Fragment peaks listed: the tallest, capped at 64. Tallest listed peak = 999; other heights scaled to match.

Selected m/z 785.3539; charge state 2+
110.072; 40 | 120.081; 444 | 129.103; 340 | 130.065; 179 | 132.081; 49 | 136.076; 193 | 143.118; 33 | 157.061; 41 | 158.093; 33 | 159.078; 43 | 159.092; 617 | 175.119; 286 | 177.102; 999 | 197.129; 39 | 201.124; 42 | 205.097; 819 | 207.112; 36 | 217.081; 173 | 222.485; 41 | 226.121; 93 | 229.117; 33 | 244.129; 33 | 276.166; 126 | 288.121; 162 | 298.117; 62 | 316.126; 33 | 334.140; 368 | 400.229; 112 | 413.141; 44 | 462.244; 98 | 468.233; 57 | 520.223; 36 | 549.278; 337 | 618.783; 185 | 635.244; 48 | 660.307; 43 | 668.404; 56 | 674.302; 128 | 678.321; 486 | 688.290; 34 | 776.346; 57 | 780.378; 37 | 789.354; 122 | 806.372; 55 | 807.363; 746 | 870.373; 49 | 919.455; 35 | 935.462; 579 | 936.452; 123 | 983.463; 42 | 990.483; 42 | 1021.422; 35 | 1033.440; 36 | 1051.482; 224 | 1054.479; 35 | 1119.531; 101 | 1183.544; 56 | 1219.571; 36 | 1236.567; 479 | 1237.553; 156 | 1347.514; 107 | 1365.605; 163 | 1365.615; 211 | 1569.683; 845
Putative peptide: GFEWDKEESWTR [99%]
Monoisotopic mass: 1568.6896 Da
Intensity explained: 66%
Cleavages seen: 10 of 11
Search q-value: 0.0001
Organism: Verticillium dahliae
Neutral mass: 1568.693 Da
Residues whose order the peaks leave open: G1-F2
Assigned peaks: 175.119 -> y1 | 276.166 -> y2 | 462.244 -> y3 | 549.278 -> y4 | 678.321 -> y5 | 807.363 -> y6 | 935.462 -> y7 | 468.233 -> y7++ | 1236.567 -> y9 | 618.783 -> y9++ | 1365.605 -> y10 | 205.097 -> b2 | 334.140 -> b3 | 520.223 -> b4 | 635.244 -> b5 | 1021.422 -> b8 | 158.093 -> y1-NH3 | 660.307 -> y5-H2O | 789.354 -> y6-H2O | 674.302 -> y10-H2O++ | 316.126 -> b3-H2O | 177.102 -> a2 | 776.346 -> parent-H2O++ | 217.081 -> internal-ES | 244.129 -> internal-DK | 120.081 -> immonium F | 159.092 -> immonium W

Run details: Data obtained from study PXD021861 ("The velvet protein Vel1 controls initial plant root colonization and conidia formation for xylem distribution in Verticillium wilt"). The sample material stems from Verticillium dahliae JR2. Experimental condition: strain: JR2; material: mycelium; medium: potato dextrose medium; time: 72 h growth; extract: GFP-Trap affinity pull-down. Protein digestion was performed with trypsin. The mass spectrometer used for acquisition was Q Exactive HF. Where isotope peaks gave a fragment's charge, it was converted to its singly charged m/z.